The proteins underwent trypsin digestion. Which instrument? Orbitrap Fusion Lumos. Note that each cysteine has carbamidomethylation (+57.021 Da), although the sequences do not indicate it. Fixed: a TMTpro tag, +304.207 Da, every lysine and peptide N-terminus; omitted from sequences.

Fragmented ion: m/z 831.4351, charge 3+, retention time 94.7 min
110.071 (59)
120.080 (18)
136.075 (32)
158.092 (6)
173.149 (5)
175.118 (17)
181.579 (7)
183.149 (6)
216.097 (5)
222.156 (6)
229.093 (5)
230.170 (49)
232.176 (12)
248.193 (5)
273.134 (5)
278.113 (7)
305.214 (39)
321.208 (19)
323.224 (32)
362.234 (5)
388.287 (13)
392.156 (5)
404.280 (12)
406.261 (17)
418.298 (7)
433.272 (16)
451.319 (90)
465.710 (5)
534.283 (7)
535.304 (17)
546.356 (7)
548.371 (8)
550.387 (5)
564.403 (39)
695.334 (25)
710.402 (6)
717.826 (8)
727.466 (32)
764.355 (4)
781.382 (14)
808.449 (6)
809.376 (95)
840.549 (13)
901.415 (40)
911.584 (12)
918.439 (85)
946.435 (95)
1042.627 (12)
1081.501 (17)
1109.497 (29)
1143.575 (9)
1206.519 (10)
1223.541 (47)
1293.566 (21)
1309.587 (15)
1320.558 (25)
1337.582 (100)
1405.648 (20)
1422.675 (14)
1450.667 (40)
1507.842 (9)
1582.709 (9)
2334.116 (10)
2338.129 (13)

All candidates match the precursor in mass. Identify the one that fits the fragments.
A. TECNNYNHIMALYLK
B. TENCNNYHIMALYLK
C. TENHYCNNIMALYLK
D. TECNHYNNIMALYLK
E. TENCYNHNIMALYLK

Candidate D. Compare the matched b and y ions: 12 for A, 11 for B, 12 for C, 15 for D and 12 for E.

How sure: almost certain, 99%
Assigned peaks: 110.071 = imm H, 136.075 = imm Y, 229.093 = int NN, 278.113 = int YN, 305.214 = intact tag, 392.156 = int YNN, 406.261 = b1, 451.319 = y1, 535.304 = b2, 564.403 = y2, 695.334 = b3, 727.466 = y3, 781.382 = a4, 809.376 = b4, 840.549 = y4, 911.584 = y5, 918.439 = a5, 946.435 = b5, 1042.627 = y6, 1081.501 = a6, 1109.497 = b6, 1206.519 = b7-NH3, 1223.541 = b7, 1309.587 = a8, 1320.558 = b8-NH3, 1337.582 = b8, 1422.675 = a9, 1450.667 = b9